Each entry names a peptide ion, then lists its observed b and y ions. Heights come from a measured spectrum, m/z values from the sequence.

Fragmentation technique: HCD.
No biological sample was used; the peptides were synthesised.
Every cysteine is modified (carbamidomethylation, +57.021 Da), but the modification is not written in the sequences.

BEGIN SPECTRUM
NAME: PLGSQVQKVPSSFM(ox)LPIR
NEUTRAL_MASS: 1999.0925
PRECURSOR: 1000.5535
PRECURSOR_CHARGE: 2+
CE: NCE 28
# peak_mz | Abund | Ion
483.26 | 91 | b5
582.32 | 182 | b6
710.38 | 182 | b7
838.48 | 273 | b8
895.49 | 182 | y16 2+
937.55 | 727 | b9
1063.56 | 1000 | y9
1162.63 | 273 | y10
1290.72 | 91 | y11
1418.78 | 182 | y12
END SPECTRUM

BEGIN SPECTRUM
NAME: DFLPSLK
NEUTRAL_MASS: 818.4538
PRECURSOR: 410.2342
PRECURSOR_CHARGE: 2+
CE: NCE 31
# peak_mz | Abund | Ion
147.11 | 110 | y1
222.64 | 40 | y4 2+
260.20 | 220 | y2
263.10 | 460 | b2
347.23 | 170 | y3
444.28 | 1000 | y4
557.37 | 510 | y5
END SPECTRUM

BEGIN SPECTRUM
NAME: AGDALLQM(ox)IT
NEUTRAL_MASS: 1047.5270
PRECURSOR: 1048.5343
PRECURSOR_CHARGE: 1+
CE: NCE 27
# peak_mz | Abund | Ion
233.15 | 70 | y2
244.09 | 60 | b3
315.13 | 150 | b4
380.18 | 240 | y3
428.21 | 570 | b5
508.24 | 470 | y4
541.30 | 480 | b6
621.33 | 250 | y5
669.36 | 510 | b7
734.41 | 120 | y6
816.39 | 1000 | b8
929.48 | 560 | b9
END SPECTRUM

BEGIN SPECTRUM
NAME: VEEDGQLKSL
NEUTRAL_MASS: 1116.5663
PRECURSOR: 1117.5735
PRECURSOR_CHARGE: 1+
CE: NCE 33
# peak_mz | Abund | Ion
229.12 | 700 | b2
347.23 | 710 | y3
358.16 | 400 | b3
460.31 | 320 | y4
473.19 | 500 | b4
530.21 | 200 | b5
645.39 | 330 | y6
658.27 | 1000 | b6
760.42 | 120 | y7
771.35 | 600 | b7
889.46 | 180 | y8
899.45 | 100 | b8
986.48 | 650 | b9
1018.51 | 60 | y9
END SPECTRUM

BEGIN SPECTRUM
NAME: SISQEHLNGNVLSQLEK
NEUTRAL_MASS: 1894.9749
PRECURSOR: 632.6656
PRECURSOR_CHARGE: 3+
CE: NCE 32
# peak_mz | Abund | Ion
147.11 | 130 | y1
201.12 | 440 | b2
276.16 | 140 | y2
288.16 | 30 | b3
302.67 | 10 | y5 2+
359.21 | 20 | y6 2+
389.24 | 180 | y3
517.30 | 100 | y4
540.76 | 20 | b10 2+
590.29 | 40 | b11 2+
604.33 | 500 | y5
676.37 | 180 | y12 2+
682.32 | 30 | b6
717.41 | 510 | y6
740.89 | 70 | y13 2+
795.40 | 40 | b7
804.92 | 20 | y14 2+
810.92 | 20 | b15 2+
816.48 | 100 | y7
848.44 | 1000 | y15 2+
909.44 | 20 | b8
930.53 | 40 | y8
966.46 | 50 | b9
987.55 | 120 | y9
1080.51 | 130 | b10
1101.59 | 220 | y10
1179.58 | 90 | b11
1214.67 | 110 | y11
1351.73 | 30 | y12
1480.78 | 10 | y13
END SPECTRUM

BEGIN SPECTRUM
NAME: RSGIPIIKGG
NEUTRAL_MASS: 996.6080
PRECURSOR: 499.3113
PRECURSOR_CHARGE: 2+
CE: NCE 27
# peak_mz | Abund | Ion
133.06 | 10 | y2
256.15 | 80 | b5 2+
261.16 | 320 | y3
312.70 | 20 | b6 2+
369.24 | 30 | b7 2+
374.24 | 60 | y4
414.25 | 120 | b4
433.28 | 30 | b8 2+
461.80 | 150 | b9 2+
584.38 | 40 | y6
624.38 | 500 | b6
737.47 | 1000 | b7
754.48 | 30 | y8
865.56 | 20 | b8
END SPECTRUM

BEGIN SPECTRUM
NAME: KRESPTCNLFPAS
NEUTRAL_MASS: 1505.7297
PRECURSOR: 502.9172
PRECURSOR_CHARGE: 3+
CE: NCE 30
# peak_mz | Abund | Ion
106.05 | 360 | y1
177.09 | 60 | y2
274.14 | 490 | y3
350.19 | 10 | b6 2+
421.21 | 20 | y4
430.21 | 30 | b7 2+
487.23 | 360 | b8 2+
501.28 | 20 | b4
543.77 | 1000 | b9 2+
617.31 | 960 | b10 2+
648.34 | 10 | y6
665.83 | 50 | b11 2+
699.38 | 10 | b6
701.35 | 100 | b12 2+
973.45 | 20 | b8
1086.54 | 30 | b9
END SPECTRUM

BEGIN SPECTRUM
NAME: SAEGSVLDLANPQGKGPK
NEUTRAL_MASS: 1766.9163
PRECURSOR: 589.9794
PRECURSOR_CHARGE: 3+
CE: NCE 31
# peak_mz | Abund | Ion
147.11 | 339 | y1
159.08 | 968 | b2
244.17 | 145 | y2
288.12 | 194 | b3
301.19 | 274 | y3
356.21 | 194 | y7 2+
413.23 | 97 | y8 2+
429.28 | 48 | y4
448.75 | 81 | y9 2+
486.30 | 145 | y5
505.29 | 194 | y10 2+
562.81 | 371 | y11 2+
614.36 | 48 | y6
619.35 | 726 | y12 2+
668.88 | 226 | y13 2+
711.41 | 1000 | y7
712.40 | 500 | y14 2+
740.91 | 758 | y15 2+
759.35 | 32 | b8
805.43 | 709 | y16 2+
825.46 | 516 | y8
840.95 | 97 | y17 2+
896.49 | 532 | y9
1009.58 | 242 | y10
1124.61 | 403 | y11
1237.69 | 210 | y12
END SPECTRUM

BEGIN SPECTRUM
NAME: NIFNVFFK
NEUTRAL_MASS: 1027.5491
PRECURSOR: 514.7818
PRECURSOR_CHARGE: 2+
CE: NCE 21
# peak_mz | Abund | Ion
147.11 | 20 | y1
228.13 | 340 | b2
294.18 | 30 | y2
375.20 | 30 | b3
441.25 | 70 | y3
457.76 | 30 | y7 2+
489.25 | 20 | b4
540.32 | 50 | y4
588.31 | 20 | b5
654.36 | 140 | y5
801.43 | 1000 | y6
914.51 | 20 | y7
END SPECTRUM

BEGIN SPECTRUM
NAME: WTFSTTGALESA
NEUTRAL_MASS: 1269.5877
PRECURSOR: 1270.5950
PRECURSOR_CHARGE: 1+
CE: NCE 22
# peak_mz | Abund | Ion
522.23 | 50 | b4
547.27 | 80 | y6
648.32 | 380 | y7
724.33 | 120 | b6
749.37 | 170 | y8
781.35 | 90 | b7
836.40 | 290 | y9
852.39 | 440 | b8
965.47 | 660 | b9
1094.52 | 1000 | b10
1181.55 | 410 | b11
END SPECTRUM

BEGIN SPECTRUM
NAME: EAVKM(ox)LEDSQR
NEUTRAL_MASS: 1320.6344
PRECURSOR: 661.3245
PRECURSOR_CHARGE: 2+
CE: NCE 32
# peak_mz | Abund | Ion
175.12 | 171 | y1
201.09 | 579 | b2
300.16 | 132 | b3
303.18 | 53 | y2
390.21 | 579 | y3
428.25 | 53 | b4
505.24 | 303 | y4
511.75 | 684 | y8 2+
561.28 | 276 | y9 2+
575.29 | 66 | b5
596.80 | 118 | y10 2+
634.28 | 487 | y5
688.37 | 39 | b6
747.36 | 1000 | y6
817.41 | 26 | b7
894.40 | 895 | y7
932.44 | 53 | b8
1022.49 | 408 | y8
1121.56 | 53 | y9
1147.53 | 13 | b10
END SPECTRUM

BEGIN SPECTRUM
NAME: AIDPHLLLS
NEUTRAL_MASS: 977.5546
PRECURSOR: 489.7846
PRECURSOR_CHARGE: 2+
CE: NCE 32
# peak_mz | Abund | Ion
106.05 | 640 | y1
110.07 | 180 | imm(H)
185.13 | 810 | b2
219.13 | 400 | y2
300.16 | 200 | b3
324.18 | 110 | b6 2+
380.72 | 60 | b7 2+
534.27 | 300 | b5
582.36 | 430 | y5
647.35 | 810 | b6
679.41 | 1000 | y6
760.44 | 970 | b7
794.44 | 310 | y7
873.52 | 110 | b8
END SPECTRUM